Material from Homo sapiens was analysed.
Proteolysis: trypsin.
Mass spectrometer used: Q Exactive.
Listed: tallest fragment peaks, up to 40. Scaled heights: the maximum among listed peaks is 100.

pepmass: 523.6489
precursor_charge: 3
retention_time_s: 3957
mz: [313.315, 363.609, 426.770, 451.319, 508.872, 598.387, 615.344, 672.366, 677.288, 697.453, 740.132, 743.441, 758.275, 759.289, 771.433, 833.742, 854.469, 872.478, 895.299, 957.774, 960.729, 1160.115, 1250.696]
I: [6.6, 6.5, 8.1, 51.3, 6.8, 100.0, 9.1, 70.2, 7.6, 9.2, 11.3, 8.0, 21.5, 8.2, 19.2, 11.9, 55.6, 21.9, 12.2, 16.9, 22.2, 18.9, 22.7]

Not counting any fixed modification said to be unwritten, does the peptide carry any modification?
Yes, the peptide is modified: a TMTpro tag on the N-terminus and a TMTpro tag on K8.

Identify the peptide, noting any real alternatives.
[TMTpro]-FYGVTVFK[TMTpro]
How sure: 0.99

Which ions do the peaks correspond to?
y1+: 451.32
y2+: 598.39
y3+: 697.45
b2+: 615.34
b3+: 672.37
b4+: 771.43
b5+: 872.48
b5-H2O+: 854.47
a4+: 743.44

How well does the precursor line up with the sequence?
Referenced to the computed m/z of 523.6493, the error is -0.7 ppm.

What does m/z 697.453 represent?
m/z 697.453 is y3+: the last 3 residues (VFK), charge 1+.

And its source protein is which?
Prolyl 3-hydroxylase 1 (P3H1, Q32P28), residues 513 to 520.